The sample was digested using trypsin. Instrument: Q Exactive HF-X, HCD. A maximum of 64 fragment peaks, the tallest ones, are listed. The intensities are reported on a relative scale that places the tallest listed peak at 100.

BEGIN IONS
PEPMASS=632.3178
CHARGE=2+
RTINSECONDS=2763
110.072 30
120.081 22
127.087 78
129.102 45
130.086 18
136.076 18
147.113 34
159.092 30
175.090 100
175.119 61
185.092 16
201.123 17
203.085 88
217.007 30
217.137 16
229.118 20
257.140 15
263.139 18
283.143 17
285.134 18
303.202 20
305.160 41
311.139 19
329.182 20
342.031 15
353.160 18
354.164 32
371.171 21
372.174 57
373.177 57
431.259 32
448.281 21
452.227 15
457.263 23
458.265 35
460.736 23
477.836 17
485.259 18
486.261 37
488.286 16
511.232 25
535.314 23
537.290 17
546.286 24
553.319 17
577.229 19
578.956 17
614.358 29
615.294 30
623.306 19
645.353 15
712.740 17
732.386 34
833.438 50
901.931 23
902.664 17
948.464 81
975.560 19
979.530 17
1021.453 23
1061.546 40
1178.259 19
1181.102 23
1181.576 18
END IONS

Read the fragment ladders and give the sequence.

Precursor m/z 632.3178 at 2+ works out to 1262.621 Da neutral mass.

y ions read from the C-terminal end; the starting point is water plus a proton (19.018):
y1 147.113: +128.095 = K
y? 303.202: +156.089 = a gap that may be R, or G + V (this step gives no order)
y? 431.259: +128.057 = Q
y? 546.286: +115.027 = D
y? 645.353: +99.067 = V
y? 732.386: +87.033 = S
y? 833.438: +101.052 = T
y? 948.464: +115.026 = D
y? 1061.546: +113.082 = L/I
From the final y ion to the whole peptide (MH+): 202.08 = a gap that may be A + M, or T + T (this step gives no order)

Putting the steps together: {202.08}LDTSVDQ{156.089}K. This is not a full sequence. L is written for L/I.

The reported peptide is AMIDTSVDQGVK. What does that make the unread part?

- AM: calculated 202.078, observed 202.08
- GV: calculated 156.090, observed 156.089
Its calculated mass is 1262.618 Da, and the precursor gives 1262.621.

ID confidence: 0.99
Fragment annotation: 175.090 a(2), 203.085 b(2), 948.464 y(9), 833.438 y(8), 129.102 y(1)-H2O, 1061.546 y(10), 732.386 y(7), 147.113 y(1), 431.259 y(4), 546.286 y(5), 303.202 y(3), 623.306 p-H2O(2+), 130.086 y(1)-NH3, 645.353 y(6)